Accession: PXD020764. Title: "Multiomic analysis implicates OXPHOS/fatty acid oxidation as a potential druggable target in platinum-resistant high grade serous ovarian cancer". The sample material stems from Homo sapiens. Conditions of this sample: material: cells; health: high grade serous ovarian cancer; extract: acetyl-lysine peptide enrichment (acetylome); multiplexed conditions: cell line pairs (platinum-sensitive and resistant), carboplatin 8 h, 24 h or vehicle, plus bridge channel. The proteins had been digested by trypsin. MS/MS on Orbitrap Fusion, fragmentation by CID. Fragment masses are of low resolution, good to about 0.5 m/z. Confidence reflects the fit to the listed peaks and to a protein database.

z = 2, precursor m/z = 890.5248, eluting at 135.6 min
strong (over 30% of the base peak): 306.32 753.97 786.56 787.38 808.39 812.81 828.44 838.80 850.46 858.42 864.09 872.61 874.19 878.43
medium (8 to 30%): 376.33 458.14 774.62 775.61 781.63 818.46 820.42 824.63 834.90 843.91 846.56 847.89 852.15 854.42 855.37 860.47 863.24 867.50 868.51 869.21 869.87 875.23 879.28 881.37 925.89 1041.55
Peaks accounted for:
y1+ +K[TMT6plex]	376.33
b2+ +[TMT6plex]-ID	458.14
b6+	1041.55
precursor-H2O++	881.37
Candidates: {"[TMT6plex]-IDWNK[Acetyl]ILSYK[TMT6plex]": "fairly confident"}
Stretches of unproven order: I1-D2, W3-I6, L7-Y9